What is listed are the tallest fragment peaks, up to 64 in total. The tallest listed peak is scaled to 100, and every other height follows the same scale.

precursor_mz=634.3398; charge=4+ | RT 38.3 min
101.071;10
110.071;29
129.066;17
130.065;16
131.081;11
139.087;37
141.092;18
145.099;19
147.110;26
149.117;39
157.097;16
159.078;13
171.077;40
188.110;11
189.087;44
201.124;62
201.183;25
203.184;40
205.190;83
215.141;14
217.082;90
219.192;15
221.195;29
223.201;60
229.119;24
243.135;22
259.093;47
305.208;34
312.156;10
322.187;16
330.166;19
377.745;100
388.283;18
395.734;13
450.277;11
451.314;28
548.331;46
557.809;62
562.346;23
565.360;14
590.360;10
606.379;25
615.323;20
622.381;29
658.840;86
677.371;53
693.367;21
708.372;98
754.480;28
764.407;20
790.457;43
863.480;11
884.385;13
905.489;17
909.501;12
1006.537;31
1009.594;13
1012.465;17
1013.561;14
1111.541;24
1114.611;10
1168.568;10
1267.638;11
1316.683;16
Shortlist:
1. TDLEK(itraq8)DIVSDTSGDFRK(itraq8) | 99%
Calculated monoisotopic mass: 2533.3485 Da
Error: -7.3 ppm
Backbone bonds with an ion: 10 of 16
Neutral mass: 2533.330 Da
Order not fixed by the main ion series: T1-D2, E4-D6, S12-D14, F15-R16
Assignments:
189.087,a2
217.082,b2
312.156,b3-H2O
330.166,b3
377.745,y3²⁺
451.314,y1
557.809,y7²⁺
615.323,y8²⁺
658.840,y9²⁺
677.371,int. EK(itraq8)D
708.372,y10²⁺
754.480,y3
790.457,int. DLEK(itraq8)
909.501,y5-NH3
1006.537,b6
1013.561,y6
1114.611,y7
1316.683,y9

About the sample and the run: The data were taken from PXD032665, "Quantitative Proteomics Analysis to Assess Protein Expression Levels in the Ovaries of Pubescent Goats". Species sampled: Capra hircus. The sample: strain: Anhui white goat; material: ovary; itraq mix: prepubertal and pubertal ovaries. Digestion protease: trypsin. Instrument for these spectra: Q Exactive HF.